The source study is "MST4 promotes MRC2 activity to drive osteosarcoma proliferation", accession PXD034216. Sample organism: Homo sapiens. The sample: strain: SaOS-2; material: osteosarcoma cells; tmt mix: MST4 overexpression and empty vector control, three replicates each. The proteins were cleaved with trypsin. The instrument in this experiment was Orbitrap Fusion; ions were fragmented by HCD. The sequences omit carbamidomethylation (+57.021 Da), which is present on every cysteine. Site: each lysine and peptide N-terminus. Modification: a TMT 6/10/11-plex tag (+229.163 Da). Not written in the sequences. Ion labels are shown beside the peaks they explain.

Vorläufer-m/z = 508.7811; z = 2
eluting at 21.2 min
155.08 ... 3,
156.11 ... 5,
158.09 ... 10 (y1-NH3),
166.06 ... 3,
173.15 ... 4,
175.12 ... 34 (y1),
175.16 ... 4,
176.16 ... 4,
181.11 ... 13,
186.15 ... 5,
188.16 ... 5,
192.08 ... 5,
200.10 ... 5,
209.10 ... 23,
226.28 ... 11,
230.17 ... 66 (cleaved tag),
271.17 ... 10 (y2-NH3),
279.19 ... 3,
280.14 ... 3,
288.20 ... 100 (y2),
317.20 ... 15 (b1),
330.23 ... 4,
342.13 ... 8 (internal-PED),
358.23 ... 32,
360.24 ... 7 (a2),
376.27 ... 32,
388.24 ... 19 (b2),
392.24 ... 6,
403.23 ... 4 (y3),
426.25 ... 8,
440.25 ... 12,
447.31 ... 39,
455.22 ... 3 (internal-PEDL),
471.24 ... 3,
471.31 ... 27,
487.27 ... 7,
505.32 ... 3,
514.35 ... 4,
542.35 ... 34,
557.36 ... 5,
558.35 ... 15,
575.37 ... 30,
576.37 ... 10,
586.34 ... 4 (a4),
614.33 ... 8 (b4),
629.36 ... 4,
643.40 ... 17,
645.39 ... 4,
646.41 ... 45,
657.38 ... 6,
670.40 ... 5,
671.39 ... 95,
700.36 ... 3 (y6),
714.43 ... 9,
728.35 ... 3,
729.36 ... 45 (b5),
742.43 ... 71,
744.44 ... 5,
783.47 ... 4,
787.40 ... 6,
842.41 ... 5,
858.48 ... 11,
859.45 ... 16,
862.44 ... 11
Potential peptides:
#1 SAPEDLR | 95%
Precursor error: -2.4 ppm
Share of listed intensity explained: 33%
Bonds covered: 5 of 6
Protein's organism: Homo sapiens
Measured neutral mass: 1015.548 Da